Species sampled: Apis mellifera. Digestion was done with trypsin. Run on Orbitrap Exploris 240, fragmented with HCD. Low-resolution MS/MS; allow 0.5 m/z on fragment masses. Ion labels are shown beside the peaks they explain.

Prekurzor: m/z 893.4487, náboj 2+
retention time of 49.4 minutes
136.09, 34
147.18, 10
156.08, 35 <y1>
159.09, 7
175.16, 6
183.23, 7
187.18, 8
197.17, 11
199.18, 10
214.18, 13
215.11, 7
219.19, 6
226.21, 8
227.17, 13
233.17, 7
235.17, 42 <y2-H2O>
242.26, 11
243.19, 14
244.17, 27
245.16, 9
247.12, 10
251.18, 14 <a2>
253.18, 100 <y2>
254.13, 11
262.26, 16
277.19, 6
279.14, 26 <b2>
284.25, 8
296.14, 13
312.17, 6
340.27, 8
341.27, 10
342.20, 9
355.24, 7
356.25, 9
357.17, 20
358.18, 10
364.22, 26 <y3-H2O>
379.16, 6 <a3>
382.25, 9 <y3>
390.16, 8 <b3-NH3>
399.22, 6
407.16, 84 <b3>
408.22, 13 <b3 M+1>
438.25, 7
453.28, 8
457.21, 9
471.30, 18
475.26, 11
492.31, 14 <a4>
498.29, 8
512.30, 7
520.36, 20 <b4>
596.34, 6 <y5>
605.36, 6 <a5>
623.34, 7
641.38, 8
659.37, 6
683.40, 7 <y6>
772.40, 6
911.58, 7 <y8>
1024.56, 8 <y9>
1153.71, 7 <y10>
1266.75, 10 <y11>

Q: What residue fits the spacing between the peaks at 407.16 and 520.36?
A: The peaks are 113.20 apart, matching leucine or isoleucine (L/I) with residue mass 113.08.

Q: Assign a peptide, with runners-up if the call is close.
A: YDQIIELDLSTLEPH (prob. 99%)

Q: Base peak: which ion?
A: The ion y2 gives the peak at m/z 253.18; it corresponds to the last 2 residues (PH), charge 1+.

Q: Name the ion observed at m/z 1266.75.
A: The ion y11 accounts for m/z 1266.75: the last 11 residues (IELDLSTLEPH), charge 1+.

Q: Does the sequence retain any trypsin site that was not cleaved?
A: No site was missed.

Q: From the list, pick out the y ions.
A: y1, y2, y3, y5, y6, y8, y9, y10 and y11.